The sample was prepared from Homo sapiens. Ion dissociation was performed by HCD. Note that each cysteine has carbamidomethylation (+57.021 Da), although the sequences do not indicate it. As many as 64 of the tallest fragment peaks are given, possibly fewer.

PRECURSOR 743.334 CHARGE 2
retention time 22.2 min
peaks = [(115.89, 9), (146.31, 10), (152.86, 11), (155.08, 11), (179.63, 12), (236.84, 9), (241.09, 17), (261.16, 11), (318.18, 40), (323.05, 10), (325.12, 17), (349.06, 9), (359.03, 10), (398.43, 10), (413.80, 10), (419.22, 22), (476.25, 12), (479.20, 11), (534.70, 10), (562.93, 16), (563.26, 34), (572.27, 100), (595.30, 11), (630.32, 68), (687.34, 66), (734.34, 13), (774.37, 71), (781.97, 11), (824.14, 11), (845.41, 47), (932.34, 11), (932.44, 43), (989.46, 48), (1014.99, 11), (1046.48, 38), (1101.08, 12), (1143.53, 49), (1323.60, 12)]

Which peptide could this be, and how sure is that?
{"GGGGGGPGGSASGPGGTGGGK": "highly likely"}

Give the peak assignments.
155.08 (internal-GP), 261.16 (y3), 318.18 (y4), 325.12 (b6-H2O), 419.22 (y5), 476.25 (y6), 479.20 (b8-H2O), 563.26 (y15-H2O²⁺), 572.27 (y15²⁺), 630.32 (y8), 687.34 (y9), 734.34 (p-H2O²⁺), 774.37 (y10), 845.41 (y11), 932.44 (y12), 989.46 (y13), 1046.48 (y14), 1143.53 (y15)

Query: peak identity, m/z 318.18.
What appears at m/z 318.18 is y4, namely the last 4 residues (GGGK), charge 1+.

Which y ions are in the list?
y3, y4, y5, y6, y8, y9, y10, y11, y12, y13, y14 and y15.

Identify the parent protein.
Glycogen synthase kinase-3 alpha (GSK3A, P49840), residues 30 to 50.